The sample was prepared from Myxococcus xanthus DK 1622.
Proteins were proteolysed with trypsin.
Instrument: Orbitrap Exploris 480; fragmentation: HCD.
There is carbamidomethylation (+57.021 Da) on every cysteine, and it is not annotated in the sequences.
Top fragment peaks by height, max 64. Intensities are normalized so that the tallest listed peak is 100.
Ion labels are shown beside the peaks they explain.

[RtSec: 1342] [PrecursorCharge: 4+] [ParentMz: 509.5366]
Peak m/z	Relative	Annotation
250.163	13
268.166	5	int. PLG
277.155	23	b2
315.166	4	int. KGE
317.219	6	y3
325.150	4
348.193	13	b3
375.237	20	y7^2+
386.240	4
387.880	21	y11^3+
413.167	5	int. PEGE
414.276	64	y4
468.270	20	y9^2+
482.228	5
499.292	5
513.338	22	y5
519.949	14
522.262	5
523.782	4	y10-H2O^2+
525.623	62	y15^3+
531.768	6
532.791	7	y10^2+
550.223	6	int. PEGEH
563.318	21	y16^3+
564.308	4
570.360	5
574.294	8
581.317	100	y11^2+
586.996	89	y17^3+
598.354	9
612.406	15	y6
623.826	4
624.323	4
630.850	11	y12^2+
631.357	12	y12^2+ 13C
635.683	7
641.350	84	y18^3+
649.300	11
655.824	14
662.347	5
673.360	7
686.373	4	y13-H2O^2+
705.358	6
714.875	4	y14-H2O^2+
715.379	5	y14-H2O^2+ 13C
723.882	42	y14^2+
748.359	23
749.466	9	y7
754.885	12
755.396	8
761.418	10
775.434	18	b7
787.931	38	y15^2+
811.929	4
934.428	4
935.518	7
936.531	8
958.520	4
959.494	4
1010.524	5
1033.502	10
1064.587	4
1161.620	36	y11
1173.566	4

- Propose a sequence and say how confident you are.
  LYAIKGEVPEGEHVVPLGK
Confidence in the match: high, 99%

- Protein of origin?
  Pyruvate dehydrogenase complex, E1 component, pyruvate dehydrogenase, beta subunit (pdhB, Q1D8Y7), residues 176 to 194.

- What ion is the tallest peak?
  Ion: y11^2+. m/z: 581.317. Corresponds to the last 11 residues (PEGEHVVPLGK), charge 2+.

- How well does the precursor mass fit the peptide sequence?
  The calculated m/z equals 509.5360; accordingly, the error equals +1.1 ppm.

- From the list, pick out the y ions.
  y3, y4, y5, y6, y7, y9, y10, y11, y12, y14, y15, y16, y17 and y18.